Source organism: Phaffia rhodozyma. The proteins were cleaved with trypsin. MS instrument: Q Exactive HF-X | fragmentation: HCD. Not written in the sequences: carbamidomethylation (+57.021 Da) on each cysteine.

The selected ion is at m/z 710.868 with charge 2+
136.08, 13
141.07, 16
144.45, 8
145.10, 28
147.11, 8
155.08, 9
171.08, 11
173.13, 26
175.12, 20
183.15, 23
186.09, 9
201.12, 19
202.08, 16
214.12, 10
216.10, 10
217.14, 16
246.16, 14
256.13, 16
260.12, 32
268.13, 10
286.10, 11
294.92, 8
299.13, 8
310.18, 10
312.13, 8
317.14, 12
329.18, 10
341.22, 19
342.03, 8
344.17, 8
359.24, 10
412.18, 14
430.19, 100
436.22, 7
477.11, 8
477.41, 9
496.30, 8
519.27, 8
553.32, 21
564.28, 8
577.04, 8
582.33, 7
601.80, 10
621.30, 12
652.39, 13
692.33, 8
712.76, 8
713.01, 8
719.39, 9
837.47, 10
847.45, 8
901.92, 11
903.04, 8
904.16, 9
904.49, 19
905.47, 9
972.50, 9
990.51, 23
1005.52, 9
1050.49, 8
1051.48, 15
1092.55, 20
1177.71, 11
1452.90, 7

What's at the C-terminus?
K, that is, lysine.

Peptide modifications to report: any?
No, none to report.

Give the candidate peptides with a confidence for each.
SLQSTGGASLAATEK, high

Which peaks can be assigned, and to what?
a2 at 173.13 | y12 at 1092.55 | b2 at 201.12 | y13-H2O^2+ at 601.80 | b3 at 329.18 | y11 at 1005.52 | y7 at 719.39 | y1 at 147.11 | y9 at 847.45 | y5 at 519.27

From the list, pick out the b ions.
b2 and b3.

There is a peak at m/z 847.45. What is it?
The ion observed at m/z 847.45 is y9. It represents the last 9 residues (GASLAATEK), charge 1+.

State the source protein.
Sugar phosphate phosphatase (A0A0F7SWN9), residues 272 to 286.